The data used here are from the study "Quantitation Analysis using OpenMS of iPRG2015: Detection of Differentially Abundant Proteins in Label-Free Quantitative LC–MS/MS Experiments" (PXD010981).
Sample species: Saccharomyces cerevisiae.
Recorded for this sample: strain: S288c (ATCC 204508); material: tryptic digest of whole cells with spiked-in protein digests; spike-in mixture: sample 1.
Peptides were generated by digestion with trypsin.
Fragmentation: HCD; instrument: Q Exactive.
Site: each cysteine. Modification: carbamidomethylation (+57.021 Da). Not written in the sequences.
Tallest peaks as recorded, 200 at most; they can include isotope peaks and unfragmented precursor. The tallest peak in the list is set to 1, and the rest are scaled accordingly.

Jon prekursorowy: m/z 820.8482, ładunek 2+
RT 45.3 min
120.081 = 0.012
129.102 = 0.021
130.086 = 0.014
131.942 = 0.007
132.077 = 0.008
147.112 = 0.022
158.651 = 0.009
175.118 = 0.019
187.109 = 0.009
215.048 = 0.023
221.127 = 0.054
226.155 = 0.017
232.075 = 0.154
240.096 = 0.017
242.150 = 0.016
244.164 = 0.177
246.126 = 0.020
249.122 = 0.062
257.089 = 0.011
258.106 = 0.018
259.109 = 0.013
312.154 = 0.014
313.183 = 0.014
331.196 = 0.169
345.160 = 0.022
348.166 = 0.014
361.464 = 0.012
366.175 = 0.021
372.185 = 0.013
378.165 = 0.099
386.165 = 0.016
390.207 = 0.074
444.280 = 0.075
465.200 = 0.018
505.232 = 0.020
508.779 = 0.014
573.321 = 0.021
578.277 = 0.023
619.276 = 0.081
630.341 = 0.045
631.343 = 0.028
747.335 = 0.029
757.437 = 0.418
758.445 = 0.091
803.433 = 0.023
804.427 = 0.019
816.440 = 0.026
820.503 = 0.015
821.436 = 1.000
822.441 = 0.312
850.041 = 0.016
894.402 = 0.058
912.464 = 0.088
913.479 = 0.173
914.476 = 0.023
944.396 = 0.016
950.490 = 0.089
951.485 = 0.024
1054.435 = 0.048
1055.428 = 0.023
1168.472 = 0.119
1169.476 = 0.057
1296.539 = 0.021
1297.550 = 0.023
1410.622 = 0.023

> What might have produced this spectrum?
ACLQNCFQNDTNR
Confidence: very strong, 99%
Not ruled out: n/a

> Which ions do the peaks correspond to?
immonium F (120.081), y1 (175.118), b2 (232.075), b3 (345.160), y3 (390.207), y4 (505.232), y5 (619.276), y6 (747.335), y7 (894.402), y8 (1054.435), y9 (1168.472), y9 13C (1169.476), y10 (1296.539), y10 13C (1297.550)

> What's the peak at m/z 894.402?
m/z 894.402 is identified as y7, representing the last 7 residues (FQNDTNR), charge 1+.

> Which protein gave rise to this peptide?
Exocyst complex component SEC5 (SEC5, P89102), residues 932 to 944.

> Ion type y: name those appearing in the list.
y1, y3, y4, y5, y6, y7, y8, y9 and y10.